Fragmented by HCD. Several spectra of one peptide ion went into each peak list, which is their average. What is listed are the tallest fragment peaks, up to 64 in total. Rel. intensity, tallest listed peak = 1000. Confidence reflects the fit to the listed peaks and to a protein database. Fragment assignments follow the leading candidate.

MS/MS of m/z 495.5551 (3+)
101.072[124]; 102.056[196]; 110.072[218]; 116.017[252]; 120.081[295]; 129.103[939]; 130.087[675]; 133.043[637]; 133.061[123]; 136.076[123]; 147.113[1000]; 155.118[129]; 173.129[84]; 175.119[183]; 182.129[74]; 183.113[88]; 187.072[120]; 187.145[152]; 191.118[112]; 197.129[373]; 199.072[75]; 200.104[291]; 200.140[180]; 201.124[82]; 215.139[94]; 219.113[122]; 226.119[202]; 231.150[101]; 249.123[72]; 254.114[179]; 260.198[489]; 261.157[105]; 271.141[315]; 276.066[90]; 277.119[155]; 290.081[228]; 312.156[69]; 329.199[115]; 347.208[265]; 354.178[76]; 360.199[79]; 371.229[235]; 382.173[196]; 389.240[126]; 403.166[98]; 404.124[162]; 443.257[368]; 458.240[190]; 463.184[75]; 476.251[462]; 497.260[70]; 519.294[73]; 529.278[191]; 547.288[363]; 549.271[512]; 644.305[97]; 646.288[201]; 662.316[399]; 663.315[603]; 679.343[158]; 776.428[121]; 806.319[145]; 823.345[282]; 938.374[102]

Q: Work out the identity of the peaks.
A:
  147.113 y1
  260.198 y2
  389.240 y3
  549.271 y4
  663.315 y5
  823.345 y6
  938.374 y7
  200.140 b2
  347.208 b3
  476.251 b4
  547.288 b5
  662.316 b6
  129.103 y1-H2O
  130.087 y1-NH3
  371.229 y3-H2O
  646.288 y5-NH3
  806.319 y6-NH3
  182.129 b2-H2O
  183.113 b2-NH3
  329.199 b3-H2O
  458.240 b4-H2O
  529.278 b5-H2O
  644.305 b6-H2O
  403.166 b7-NH3(2+)
  519.294 a5
  187.072 internal AD
  191.118 internal AF-CO
  219.113 internal AF
  249.123 internal FE-CO
  276.066 internal DC[Carbamidomethyl]
  277.119 internal FE
  290.081 internal C[Carbamidomethyl]E
  404.124 internal NC[Carbamidomethyl]E
  463.184 internal FEAD
  102.056 E immonium
  120.081 F immonium
  133.043 C(cam) immonium

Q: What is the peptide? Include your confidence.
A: KAFEADC[Carbamidomethyl]NC[Carbamidomethyl]ELK
Confidence: 99%